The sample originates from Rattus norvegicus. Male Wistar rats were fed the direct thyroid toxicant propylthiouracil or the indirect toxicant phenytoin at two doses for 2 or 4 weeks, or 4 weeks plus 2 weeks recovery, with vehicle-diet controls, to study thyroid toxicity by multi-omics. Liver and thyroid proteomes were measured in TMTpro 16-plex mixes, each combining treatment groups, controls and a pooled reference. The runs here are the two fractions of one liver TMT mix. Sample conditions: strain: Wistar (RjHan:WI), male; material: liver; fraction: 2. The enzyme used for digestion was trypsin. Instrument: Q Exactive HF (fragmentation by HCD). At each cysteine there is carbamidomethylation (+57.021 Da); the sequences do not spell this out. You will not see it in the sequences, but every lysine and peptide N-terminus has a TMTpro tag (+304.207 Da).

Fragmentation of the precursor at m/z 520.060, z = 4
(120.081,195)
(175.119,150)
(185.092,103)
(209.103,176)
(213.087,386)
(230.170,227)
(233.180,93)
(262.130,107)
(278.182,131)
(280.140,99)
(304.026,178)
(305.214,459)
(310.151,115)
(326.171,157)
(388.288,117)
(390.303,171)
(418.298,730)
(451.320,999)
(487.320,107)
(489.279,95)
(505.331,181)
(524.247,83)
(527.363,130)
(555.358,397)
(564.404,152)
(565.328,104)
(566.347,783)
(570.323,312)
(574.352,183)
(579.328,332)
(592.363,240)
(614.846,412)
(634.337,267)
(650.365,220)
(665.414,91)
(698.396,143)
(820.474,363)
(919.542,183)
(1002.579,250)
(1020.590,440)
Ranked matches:
  LSSLDVTHAALVDK - very strong
Formula: C80[13C]14H159N19[15N]4O28; Intensity explained: 68%; Bonds covered: 12 of 13; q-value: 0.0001; Protein: Glycine N-acyltransferase-like protein (Glyatl1, B1H250); Location: 170-183; Residues the ladder does not order: L4-D5
Marked peaks:
m/z 451.320: y1
m/z 566.347: y2
m/z 418.298: b1
m/z 305.214: tag ion
m/z 1020.590: b7
m/z 614.846: b9^2+
m/z 820.474: b5
m/z 579.328: b8^2+
m/z 570.323: b8-H2O^2+
m/z 1002.579: b7-H2O
m/z 592.363: b3
m/z 650.365: b10^2+
m/z 919.542: b6
m/z 574.352: b3-H2O
m/z 505.331: b2
m/z 209.103: internal HA
m/z 390.303: a1
m/z 310.151: internal THA
m/z 487.320: b2-H2O
m/z 280.140: internal HAA
m/z 665.414: y3